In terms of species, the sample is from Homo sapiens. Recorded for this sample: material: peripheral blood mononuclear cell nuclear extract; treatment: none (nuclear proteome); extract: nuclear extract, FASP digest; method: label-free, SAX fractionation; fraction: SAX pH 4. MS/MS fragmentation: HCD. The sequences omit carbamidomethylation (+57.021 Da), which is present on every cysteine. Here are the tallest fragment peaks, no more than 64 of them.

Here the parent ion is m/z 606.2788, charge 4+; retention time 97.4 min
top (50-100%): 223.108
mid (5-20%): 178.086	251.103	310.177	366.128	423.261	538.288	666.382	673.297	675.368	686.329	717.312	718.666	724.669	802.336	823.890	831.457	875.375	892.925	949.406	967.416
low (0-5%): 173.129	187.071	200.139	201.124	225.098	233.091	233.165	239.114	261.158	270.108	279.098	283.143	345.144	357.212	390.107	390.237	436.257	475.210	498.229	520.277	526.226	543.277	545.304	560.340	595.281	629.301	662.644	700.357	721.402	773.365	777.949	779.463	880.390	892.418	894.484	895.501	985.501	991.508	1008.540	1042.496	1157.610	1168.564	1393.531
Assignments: 223.108 = a2, 724.669 = y18+++, 251.103 = b2, 666.382 = y5, 310.177 = y2, 686.329 = y17+++, 823.890 = y13++, 538.288 = y4, 423.261 = y3, 366.128 = b3, 595.281 = y14+++, 1008.540 = y8, 279.098 = YD internal, 187.071 = DA internal, 894.484 = y7, 390.237 = y6++, 520.277 = y4-H2O, 239.114 = TH internal, 779.463 = y6, 233.091 = b2-H2O, 991.508 = y8-NH3, 1168.564 = y9, 662.644 = y16+++, 892.418 = y14++, 390.107 = CND internal, 357.212 = DIK internal
Best match: SYDATTHFETTCNDIKDIYK (confidence 99%)
Bonds covered: 13 of 19 | Source protein: Rab GDP dissociation inhibitor alpha (GDI1, P31150) | Order taken from the database: S1-Y2, F8-T11, Y19-K20